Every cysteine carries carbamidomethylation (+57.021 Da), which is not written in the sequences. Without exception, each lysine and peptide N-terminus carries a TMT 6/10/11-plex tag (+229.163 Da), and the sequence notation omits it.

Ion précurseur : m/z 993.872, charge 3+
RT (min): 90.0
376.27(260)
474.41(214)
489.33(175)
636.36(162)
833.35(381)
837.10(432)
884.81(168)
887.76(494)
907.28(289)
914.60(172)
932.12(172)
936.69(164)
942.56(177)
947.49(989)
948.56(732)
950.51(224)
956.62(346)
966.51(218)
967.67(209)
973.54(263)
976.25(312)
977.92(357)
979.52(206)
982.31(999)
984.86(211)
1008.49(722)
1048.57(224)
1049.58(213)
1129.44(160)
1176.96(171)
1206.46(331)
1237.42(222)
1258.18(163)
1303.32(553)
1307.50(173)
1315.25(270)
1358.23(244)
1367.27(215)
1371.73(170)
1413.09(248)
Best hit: SITGGTSPAQWEDITGTTPLTFIK
P(correct): 0.90
Mods: only the fixed ones
Bond coverage: 8 of 23
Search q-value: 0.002
From protein: Ankyrin-3 (ANK3, Q12955)
Specificity: one end was not made by the enzyme
Residues whose order the peaks leave open: S1-Q10, W11-I14, G16-T17, P19-T21
Annotation:
y1: 376.27
y6++: 474.41
y2: 489.33
y3: 636.36
b7 or y13++: 833.35
b14++: 837.10
b15++: 887.76
y6: 947.49
y6 13C: 948.56
b17++: 966.51
a9: 973.54
y7: 1048.57
b10: 1129.44
y9: 1206.46
y10: 1307.50

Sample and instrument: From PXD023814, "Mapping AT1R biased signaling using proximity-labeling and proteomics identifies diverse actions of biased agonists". Sample species: Homo sapiens. Recorded for this sample: material: cells (streptavidin-enriched proximity-labeled proteins); genotype: doxycycline-inducible AT1R-APEX overexpression; extract: biotin-streptavidin enrichment; method: TMT multiplexed labeling, Orbitrap. Digestion: trypsin. The peptide ions were fragmented by CID. Expect fragment mass errors of up to 0.5 m/z.